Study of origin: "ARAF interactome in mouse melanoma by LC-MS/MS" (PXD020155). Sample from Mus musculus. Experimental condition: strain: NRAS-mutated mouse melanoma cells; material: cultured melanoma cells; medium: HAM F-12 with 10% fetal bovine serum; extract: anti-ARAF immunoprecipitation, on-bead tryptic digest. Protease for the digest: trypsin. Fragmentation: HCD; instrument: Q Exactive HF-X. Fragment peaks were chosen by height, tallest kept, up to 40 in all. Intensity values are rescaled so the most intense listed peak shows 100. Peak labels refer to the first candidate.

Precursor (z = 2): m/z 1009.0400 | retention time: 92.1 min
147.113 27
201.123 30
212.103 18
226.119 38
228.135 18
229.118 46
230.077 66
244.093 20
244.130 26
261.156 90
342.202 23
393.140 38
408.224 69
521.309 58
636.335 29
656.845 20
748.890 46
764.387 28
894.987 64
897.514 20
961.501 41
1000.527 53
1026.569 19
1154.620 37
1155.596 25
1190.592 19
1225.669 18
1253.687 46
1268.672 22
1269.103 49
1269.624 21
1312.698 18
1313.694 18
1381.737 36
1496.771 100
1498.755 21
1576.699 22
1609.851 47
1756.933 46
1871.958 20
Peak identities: 147.113 (y1 +K), 261.156 (y2 +N), 408.224 (y3 +F), 521.309 (y4 +L), 636.335 (y5 +D), 764.387 (y6 +Q), 894.987 (y15++), 229.118 (b2 +ID), 342.202 (b3 +I), 897.514 (b8), 1154.620 (b10 +EQ), 1253.687 (b11 +V), 1381.737 (b12 +Q), 1496.771 (b13 +D), 748.890 (b13++), 1609.851 (b14 +L), 1756.933 (b15 +F), 244.130 (y2-NH3), 201.123 (a2), 1000.527 (p-NH3++), 228.135 (QV internal), 244.093 (QD internal)
Best match: IDIANTLREQVQDLFNK
Estimated probability: 0.99
Elemental formula: C88H145N25O29 | Monoisotopic mass: 2016.0640 Da | Precursor mass error: +0.7 ppm | Matched intensity: 66% | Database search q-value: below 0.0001 | Neutral mass: 2016.065 Da